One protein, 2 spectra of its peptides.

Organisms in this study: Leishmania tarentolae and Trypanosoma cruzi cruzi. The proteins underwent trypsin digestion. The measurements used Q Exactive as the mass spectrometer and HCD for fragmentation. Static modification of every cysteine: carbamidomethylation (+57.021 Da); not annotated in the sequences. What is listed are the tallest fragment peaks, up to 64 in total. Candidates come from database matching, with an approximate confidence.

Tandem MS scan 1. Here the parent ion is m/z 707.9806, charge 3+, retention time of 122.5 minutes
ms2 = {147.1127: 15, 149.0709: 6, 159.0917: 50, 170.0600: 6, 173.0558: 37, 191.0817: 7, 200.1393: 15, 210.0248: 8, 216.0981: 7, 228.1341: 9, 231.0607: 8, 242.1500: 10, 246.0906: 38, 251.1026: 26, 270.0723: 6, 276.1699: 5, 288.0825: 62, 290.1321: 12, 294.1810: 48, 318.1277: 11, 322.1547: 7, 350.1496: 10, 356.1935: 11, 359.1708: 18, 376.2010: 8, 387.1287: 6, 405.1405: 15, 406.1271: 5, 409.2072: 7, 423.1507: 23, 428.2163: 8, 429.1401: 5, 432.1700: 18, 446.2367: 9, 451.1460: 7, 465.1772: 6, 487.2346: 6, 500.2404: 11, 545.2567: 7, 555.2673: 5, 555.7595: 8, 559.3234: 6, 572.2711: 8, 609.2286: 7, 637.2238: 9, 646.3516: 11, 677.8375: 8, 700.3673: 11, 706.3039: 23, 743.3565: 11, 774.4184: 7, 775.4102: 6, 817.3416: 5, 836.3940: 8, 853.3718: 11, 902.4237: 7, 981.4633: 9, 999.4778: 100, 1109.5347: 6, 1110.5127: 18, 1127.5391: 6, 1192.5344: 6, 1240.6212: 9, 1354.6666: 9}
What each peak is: 147.1127 y1 +K; 294.1810 y2 +F; 409.2072 y3 +D; 572.2711 y4 +Y; 700.3673 y5 +K; 902.4237 y7 +SD; 999.4778 y8 +P; 500.2404 y8²⁺; 1127.5391 y9 +Q; 1240.6212 y10 +L; 1354.6666 y11 +N; 677.8375 y11²⁺; 743.3565 y12²⁺ +M; 836.3940 y13²⁺ +W; 173.0558 b2 +GD; 288.0825 b3 +D; 451.1460 b4 +Y; 637.2238 b5 +W; 276.1699 y2-H2O; 981.4633 y8-H2O; 1109.5347 y9-H2O; 1110.5127 y9-NH3; 555.2673 y9-H2O²⁺; 555.7595 y9-NH3²⁺; 270.0723 b3-H2O; 423.1507 a4; 609.2286 a5; 200.1393 NL-CO internal; 228.1341 NL internal; 231.0607 DD internal; 242.1500 LQ internal; 246.0906 MN internal; 290.1321 WM-CO internal; 318.1277 WM internal; 322.1547 YW-CO internal; 350.1496 YW internal; 356.1935 NLQ internal; 428.2163 PSDK internal; 432.1700 WMN internal; 465.1772 DYW internal; 487.2346 MNLQ internal; 545.2567 WMNL internal; 706.3039 PSDKYD internal; 159.0917 Imm-W
Top candidate: GDDYWMNLQPSDKYDFK
Confidence: 99%
Could also be: none

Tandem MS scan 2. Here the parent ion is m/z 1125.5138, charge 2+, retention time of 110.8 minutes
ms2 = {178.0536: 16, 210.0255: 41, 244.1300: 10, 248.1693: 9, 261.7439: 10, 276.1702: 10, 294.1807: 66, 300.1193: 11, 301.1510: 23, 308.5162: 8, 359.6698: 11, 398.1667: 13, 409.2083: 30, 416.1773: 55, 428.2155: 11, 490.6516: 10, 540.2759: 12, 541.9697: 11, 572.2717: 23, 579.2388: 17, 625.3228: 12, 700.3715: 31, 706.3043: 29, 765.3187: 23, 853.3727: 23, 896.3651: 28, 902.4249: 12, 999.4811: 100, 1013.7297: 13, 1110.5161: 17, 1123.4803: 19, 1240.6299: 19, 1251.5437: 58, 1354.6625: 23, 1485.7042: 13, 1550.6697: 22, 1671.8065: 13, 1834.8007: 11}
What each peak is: 294.1807 y2 +FK; 409.2083 y3 +D; 572.2717 y4 +Y; 700.3715 y5 +K; 902.4249 y7 +SD; 999.4811 y8 +P; 1240.6299 y10 +LQ; 1354.6625 y11 +N; 1485.7042 y12 +M; 1671.8065 y13 +W; 301.1510 b3 +KGD; 416.1773 b4 +D; 579.2388 b5 +Y; 765.3187 b6 +W; 896.3651 b7 +M; 1123.4803 b9 +NL; 1251.5437 b10 +Q; 1550.6697 b13 +PSD; 276.1702 y2-H2O; 1110.5161 y9-NH3; 398.1667 b4-H2O; 244.1300 DK internal; 300.1193 PSD internal; 428.2155 PSDK internal; 706.3043 PSDKYD internal
Top candidate: KGDDYWMNLQPSDKYDFK
Confidence: 99%
Could also be: none

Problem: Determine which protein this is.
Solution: 30s ribosomal protein S17-like protein (LtaPh_3538600, A0A640KTH7, Leishmania tarentolae).

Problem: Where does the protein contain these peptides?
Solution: KGDDYWMNLQPSDKYDFK (289-306), GDDYWMNLQPSDKYDFK (290-306).

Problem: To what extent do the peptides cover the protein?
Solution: 18 out of 312 residues (6%).